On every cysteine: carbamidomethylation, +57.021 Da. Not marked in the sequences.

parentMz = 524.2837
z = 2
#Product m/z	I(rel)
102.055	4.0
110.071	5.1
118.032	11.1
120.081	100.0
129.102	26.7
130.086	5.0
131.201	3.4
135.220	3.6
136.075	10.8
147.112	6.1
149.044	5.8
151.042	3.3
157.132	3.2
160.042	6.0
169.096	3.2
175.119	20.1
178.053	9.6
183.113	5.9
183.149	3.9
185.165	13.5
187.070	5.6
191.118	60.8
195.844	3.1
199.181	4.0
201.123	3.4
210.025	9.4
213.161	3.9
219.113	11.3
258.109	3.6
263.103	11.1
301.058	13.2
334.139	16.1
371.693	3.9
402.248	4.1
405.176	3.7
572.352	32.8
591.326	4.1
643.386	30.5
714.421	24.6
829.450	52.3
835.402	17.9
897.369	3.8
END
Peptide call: AFDAAGLQVR [99%]
Chemical formula: C46H74N14O14
Matched intensity: 66%
Measured neutral mass: 1046.553 Da
Order not shown by the fragments: A1-F2, G6-L7, Q8-V9
Peak identities: F immonium = 120.081 | y(1) = 175.119 | internal DA = 187.070 | a(2) = 191.118 | b(2) = 219.113 | internal DAA = 258.109 | internal FD = 263.103 | b(3) = 334.139 | y(3) = 402.248 | b(4) = 405.176 | y(5) = 572.352 | y(6) = 643.386 | y(7) = 714.421 | y(8) = 829.450

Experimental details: For digestion, trypsin was used. The instrument in this experiment was Orbitrap Fusion. These are deconvoluted peaks, so an ion of higher charge, the precursor included, can appear at its 1+ m/z.